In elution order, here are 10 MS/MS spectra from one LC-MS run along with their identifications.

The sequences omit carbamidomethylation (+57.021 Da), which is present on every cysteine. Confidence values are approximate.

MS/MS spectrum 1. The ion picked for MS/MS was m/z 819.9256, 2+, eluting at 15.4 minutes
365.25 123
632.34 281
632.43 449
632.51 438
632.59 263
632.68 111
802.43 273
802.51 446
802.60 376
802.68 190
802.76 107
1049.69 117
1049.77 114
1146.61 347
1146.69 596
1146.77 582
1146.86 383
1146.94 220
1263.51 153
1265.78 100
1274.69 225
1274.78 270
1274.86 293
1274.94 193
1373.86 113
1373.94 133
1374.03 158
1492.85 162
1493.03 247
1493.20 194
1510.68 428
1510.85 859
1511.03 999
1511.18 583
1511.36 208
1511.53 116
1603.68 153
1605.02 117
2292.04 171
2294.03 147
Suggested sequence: KHVKPTNEDSEGGIK
Est. probability: 90%
Fragment assignments: 1511.03 is y14 | 1146.69 is y11 | 1274.86 is y12 | 1493.03 is b14 | 1374.03 is y13 | 365.25 is b3 | 1049.69 is y10 or b9 | 1265.78 is b11

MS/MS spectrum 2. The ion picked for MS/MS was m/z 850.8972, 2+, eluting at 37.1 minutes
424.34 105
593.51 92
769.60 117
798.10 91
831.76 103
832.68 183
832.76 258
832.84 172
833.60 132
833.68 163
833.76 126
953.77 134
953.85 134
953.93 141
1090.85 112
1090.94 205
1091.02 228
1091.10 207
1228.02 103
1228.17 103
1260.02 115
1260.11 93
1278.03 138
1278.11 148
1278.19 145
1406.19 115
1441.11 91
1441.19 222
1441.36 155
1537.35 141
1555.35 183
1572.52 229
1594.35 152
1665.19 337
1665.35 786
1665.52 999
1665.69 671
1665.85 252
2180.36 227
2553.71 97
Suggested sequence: ESQEHHSLTEVYNK
Est. probability: 90%
Fragment assignments: 1091.02 is y9 | 953.93 is y8 | 1278.03 is b11 | 1260.02 is b11-H2O | 424.34 is y3 | 1228.02 is y10 | 593.51 is b5-H2O | 1441.11 is b12

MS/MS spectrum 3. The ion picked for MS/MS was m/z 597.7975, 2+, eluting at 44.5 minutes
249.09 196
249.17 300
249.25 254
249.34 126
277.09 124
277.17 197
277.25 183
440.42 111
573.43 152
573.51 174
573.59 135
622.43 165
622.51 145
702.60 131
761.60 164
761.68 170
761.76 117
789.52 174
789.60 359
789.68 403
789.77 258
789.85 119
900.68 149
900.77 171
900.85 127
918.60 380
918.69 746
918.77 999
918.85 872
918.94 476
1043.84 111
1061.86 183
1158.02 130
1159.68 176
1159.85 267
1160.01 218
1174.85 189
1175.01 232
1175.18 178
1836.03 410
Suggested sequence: YIESEKPTLD
Est. probability: 90%
Fragment assignments: 918.77 is y8 | 789.68 is y7 | 249.17 is a2 | 277.17 is b2 | 1061.86 is b9 | 573.51 is y5 | 900.77 is y8-H2O | 622.43 is b5 | 702.60 is y6 | 1043.84 is b9-H2O

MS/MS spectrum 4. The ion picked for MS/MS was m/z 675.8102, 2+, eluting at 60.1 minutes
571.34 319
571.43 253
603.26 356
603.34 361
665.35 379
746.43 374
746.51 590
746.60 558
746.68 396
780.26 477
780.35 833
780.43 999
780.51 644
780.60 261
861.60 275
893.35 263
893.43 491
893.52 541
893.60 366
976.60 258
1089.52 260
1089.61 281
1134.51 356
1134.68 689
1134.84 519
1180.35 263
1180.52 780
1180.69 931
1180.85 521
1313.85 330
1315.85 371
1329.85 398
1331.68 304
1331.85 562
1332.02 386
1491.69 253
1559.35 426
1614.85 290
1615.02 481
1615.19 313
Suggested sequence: AVTDALDCAMQR
Est. probability: 90%
Fragment assignments: 780.43 is y6 | 1180.69 is y10 | 893.52 is y7 | 665.35 is y5 | 571.34 is b6

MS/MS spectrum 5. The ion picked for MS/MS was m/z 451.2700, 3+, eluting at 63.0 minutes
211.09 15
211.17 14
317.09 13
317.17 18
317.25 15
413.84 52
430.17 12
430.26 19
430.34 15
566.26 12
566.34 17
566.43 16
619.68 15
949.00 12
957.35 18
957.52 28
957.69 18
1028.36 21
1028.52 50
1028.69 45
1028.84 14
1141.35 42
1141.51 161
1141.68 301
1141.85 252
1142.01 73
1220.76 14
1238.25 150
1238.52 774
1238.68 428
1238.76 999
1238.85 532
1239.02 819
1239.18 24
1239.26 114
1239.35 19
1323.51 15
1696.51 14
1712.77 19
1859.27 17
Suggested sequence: IPIAPLTEDVRK
Est. probability: 90%
Fragment assignments: 1238.76 is y11 | 1141.68 is y10 | 413.84 is y11^3 | 1028.52 is y9 | 957.52 is y8 | 211.17 is b2

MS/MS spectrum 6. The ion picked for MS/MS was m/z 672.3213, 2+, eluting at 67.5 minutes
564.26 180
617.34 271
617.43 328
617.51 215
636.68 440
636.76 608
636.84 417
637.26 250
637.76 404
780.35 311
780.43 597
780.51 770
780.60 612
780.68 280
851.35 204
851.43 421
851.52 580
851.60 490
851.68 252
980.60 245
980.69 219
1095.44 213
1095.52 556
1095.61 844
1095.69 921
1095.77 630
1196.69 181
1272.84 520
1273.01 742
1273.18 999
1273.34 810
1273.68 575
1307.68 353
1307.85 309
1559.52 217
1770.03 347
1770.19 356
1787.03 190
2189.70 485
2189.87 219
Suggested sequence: FTDEAYDEIIK
Est. probability: 90%
Fragment assignments: 1095.69 is y9 | 780.51 is y6 | 851.52 is y7 | 617.43 is y5 | 980.60 is y8 | 1196.69 is y10 | 564.26 is b5

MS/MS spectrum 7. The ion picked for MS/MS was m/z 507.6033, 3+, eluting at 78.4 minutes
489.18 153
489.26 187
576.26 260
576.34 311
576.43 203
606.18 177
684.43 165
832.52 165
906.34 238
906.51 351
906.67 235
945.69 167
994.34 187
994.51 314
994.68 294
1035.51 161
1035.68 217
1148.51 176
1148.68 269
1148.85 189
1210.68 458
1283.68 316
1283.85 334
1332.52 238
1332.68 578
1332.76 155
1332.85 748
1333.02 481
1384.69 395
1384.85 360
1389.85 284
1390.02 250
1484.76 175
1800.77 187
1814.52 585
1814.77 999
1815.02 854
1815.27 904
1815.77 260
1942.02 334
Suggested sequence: STPYAAQLISEAAAK
Est. probability: 90%
Fragment assignments: 1332.85 is y13 | 576.34 is y6 | 489.26 is y5 | 945.69 is b9 | 832.52 is b8

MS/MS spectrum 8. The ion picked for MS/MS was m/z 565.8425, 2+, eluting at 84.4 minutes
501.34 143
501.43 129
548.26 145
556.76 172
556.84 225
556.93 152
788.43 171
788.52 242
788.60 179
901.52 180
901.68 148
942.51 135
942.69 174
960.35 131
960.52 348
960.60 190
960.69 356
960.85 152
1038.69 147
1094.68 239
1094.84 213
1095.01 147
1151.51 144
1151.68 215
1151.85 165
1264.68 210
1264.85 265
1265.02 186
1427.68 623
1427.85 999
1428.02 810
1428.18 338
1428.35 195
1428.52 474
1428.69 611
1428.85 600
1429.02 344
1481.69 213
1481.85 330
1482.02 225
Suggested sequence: GITASSIGALLK
Est. probability: 90%
Fragment assignments: 960.69 is y10 | 788.52 is y8 | 556.84 is p-H2O^2 | 942.69 is y10-H2O | 501.34 is y5

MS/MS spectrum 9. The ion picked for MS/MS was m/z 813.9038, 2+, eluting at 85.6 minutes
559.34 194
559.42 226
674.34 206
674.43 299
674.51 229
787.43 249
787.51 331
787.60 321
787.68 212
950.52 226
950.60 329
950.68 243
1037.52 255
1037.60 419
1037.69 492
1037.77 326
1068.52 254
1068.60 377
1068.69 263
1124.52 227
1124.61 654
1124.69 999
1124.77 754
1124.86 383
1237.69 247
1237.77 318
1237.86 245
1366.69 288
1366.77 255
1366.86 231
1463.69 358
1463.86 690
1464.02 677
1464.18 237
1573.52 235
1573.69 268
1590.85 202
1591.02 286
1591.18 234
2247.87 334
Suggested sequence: YPELSSYLDNAINK
Est. probability: 99%
Fragment assignments: 1124.69 is y10 | 1463.86 is y13 | 1037.69 is y9 | 1068.60 is b9 | 787.51 is y7 | 950.60 is y8 | 1237.77 is y11 | 674.43 is y6 | 1366.69 is y12 or b12 | 559.42 is y5

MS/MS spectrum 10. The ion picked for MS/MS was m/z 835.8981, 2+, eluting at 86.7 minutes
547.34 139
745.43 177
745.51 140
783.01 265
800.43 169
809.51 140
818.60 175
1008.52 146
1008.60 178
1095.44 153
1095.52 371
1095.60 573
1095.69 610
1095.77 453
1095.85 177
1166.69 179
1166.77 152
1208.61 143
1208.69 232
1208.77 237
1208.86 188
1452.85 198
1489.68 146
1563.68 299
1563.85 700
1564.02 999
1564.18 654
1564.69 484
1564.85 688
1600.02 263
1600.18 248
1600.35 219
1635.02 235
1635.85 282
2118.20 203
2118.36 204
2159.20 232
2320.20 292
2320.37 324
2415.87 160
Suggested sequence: EEGFISNFTVEGDVK
Est. probability: 90%
Fragment assignments: 1095.69 is y10 | 1208.77 is y11 | 1008.60 is y9 | 547.34 is y5

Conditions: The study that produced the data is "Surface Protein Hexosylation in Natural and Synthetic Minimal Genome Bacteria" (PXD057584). Species in the dataset: Mycoplasmoides genitalium G37 and Mycoplasma mycoides subsp. capri str. GM12. The peptides result from digestion with trypsin. Run on LTQ Orbitrap Velos Pro. The fragment scans are low resolution (about ±0.5 m/z).